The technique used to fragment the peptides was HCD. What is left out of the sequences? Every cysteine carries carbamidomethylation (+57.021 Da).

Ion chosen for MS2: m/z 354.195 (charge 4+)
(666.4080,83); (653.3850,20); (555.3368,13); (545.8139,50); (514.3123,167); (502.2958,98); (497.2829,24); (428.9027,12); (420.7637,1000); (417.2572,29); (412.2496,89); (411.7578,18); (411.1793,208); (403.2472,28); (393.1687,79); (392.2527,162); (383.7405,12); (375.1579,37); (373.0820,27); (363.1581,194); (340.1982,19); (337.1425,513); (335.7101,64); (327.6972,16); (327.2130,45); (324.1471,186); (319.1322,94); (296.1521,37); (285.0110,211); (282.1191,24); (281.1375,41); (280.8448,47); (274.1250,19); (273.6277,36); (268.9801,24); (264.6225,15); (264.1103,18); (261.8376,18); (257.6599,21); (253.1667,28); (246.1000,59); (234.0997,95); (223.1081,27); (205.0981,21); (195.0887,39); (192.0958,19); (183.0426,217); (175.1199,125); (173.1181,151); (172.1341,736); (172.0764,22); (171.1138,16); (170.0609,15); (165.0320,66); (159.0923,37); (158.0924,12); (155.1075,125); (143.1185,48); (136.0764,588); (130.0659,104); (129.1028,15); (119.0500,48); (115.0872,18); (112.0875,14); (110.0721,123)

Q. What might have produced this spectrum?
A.
  HWSYGLRPGGKR (near certain, 99%)

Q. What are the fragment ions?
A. immonium H at 110.0721, immonium R-NH3 at 112.0875, immonium Y at 136.0764, internal GL-CO at 143.1185, y_1-NH3 at 158.0924, immonium W at 159.0923, internal GL at 171.1138, y_1 at 175.1199, y_5++ at 257.6599, y_7+++ at 261.8376, y_8+++ at 280.8448, a_2 at 296.1521, b_2 at 324.1471, internal GLR at 327.2130, y_6++ at 335.7101, internal PGGK at 340.1982, y_7-NH3++ at 383.7405, y_7++ at 392.2527, b_3-H2O at 393.1687, b_3 at 411.1793, y_8-NH3++ at 412.2496, y_4 at 417.2572, y_8++ at 420.7637, y_5-NH3 at 497.2829, y_9++ at 502.2958, y_5 at 514.3123, y_10++ at 545.8139, y_6-NH3 at 653.3850

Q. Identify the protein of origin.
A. Progonadoliberin-1 (GNRH1, P01148), residues 25 to 36.

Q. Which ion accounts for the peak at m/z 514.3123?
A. m/z 514.3123 is identified as y_5, representing the last 5 residues (PGGKR), charge 1+.

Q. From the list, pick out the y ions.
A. y1, y4, y5, y6, y7, y8, y9 and y10.

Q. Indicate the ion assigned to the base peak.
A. That's y_8++ at m/z 420.7637, in other words the last 8 residues (GLRPGGKR), charge 2+.